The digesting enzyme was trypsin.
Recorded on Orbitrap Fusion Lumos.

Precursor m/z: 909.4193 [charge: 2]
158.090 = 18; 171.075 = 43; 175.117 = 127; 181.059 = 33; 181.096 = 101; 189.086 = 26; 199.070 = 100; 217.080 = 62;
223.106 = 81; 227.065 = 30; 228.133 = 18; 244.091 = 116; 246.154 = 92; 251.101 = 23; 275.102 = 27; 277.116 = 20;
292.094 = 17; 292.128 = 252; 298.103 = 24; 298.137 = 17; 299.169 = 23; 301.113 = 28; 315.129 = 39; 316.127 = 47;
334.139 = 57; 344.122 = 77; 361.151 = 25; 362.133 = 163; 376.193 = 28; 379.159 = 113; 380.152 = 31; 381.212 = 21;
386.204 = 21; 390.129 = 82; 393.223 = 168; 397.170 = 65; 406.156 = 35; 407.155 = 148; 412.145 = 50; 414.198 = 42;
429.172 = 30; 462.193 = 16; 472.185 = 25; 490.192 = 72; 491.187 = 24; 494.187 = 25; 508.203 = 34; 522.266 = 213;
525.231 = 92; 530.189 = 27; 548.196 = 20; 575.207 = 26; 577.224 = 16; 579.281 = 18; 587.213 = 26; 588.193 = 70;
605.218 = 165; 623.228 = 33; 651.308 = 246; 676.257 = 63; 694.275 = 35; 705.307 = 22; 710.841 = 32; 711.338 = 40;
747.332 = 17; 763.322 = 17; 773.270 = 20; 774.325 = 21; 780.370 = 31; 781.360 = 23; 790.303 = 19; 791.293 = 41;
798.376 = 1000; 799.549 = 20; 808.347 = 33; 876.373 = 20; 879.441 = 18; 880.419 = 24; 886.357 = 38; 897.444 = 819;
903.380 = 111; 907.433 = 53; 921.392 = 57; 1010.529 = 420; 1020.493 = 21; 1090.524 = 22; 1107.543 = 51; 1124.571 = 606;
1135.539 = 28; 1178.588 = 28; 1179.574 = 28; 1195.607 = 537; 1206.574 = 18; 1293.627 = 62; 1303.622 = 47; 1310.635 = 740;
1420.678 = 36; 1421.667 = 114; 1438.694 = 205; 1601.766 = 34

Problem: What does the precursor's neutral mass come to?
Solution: 1816.824 Da, which is the difference m/z − 1.00728 multiplied by 2.

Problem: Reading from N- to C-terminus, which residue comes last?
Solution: Arginine, written R.

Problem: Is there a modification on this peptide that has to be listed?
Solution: Negative.

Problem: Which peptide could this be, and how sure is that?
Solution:
1. ESYQDANLVFEEFAR - high

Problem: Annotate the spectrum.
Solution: 175.117 = y1+; 246.154 = y2+; 393.223 = y3+; 522.266 = y4+; 651.308 = y5+; 798.376 = y6+; 897.444 = y7+; 1010.529 = y8+; 1124.571 = y9+; 1195.607 = y10+; 1310.635 = y11+; 1438.694 = y12+; 1601.766 = y13+; 217.080 = b2+; 508.203 = b4+; 623.228 = b5+; 921.392 = b8+; 158.090 = y1-NH3+; 376.193 = y3-NH3+; 780.370 = y6-H2O+; 879.441 = y7-H2O+; 880.419 = y7-NH3+; 1107.543 = y9-NH3+; 1178.588 = y10-NH3+; 1420.678 = y12-H2O+; 1421.667 = y12-NH3+; 710.841 = y12-H2O++; 711.338 = y12-NH3++; 199.070 = b2-H2O+; 362.133 = b3-H2O+; 490.192 = b4-H2O+; 605.218 = b5-H2O+; 676.257 = b6-H2O+; 790.303 = b7-H2O+; 903.380 = b8-H2O+; 189.086 = a2+; 223.106 = int(SY-CO); 228.133 = int(NL); 244.091 = int(QD); 251.101 = int(SY); 277.116 = int(FE); 292.128 = int(YQ); 299.169 = int(ANL); 301.113 = int(DAN); 315.129 = int(QDA); 361.151 = int(SYQ-H2O); 379.159 = int(SYQ); 407.155 = int(YQD); 414.198 = int(DANL); 429.172 = int(QDAN); 494.187 = int(SYQD)

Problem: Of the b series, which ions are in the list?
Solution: b2, b4, b5 and b8.

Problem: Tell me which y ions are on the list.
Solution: y1, y2, y3, y4, y5, y6, y7, y8, y9, y10, y11, y12 and y13.